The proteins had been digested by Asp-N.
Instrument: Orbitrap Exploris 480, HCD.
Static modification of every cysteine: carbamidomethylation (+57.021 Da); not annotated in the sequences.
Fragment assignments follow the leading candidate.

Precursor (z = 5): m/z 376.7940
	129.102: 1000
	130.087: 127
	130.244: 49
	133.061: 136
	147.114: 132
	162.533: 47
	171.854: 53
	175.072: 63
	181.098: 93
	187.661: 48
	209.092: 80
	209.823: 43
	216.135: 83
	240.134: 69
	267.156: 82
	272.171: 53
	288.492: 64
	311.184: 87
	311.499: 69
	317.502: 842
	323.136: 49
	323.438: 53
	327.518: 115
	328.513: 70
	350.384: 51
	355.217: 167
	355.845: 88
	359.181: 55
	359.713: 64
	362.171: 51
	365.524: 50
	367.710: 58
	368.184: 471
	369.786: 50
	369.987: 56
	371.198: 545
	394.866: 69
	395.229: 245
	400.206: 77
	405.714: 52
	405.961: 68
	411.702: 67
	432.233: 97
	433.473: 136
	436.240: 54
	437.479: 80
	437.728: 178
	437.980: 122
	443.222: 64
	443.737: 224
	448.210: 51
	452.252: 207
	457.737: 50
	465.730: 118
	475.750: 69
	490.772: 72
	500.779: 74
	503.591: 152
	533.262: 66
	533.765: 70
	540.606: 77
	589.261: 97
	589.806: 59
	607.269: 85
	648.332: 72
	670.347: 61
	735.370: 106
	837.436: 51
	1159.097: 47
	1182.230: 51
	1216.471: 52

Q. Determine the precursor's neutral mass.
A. Result 1878.934 Da; calc: (m/z − 1.00728) × 5.

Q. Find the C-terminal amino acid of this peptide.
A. Lysine, i.e. K.

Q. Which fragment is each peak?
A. y1 +K 147.11, y4²⁺ +RTE 267.16, y5 +D 648.33, y6 +S 735.37, y6²⁺ 368.18, y7²⁺ +K 432.23, y7³⁺ 288.49, y8²⁺ +S 475.75, y8³⁺ 317.50, y9²⁺ +D 533.26, y9³⁺ 355.85, y10²⁺ +L 589.81, y11³⁺ +K 436.24, y13³⁺ +SD 503.59, b8²⁺ 465.73, y1-H2O 129.10, y1-NH3 130.09, y6-H2O²⁺ 359.18, y9²⁺+i 533.77

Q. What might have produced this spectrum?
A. DQKSDKLDSKSDRTEK 0.99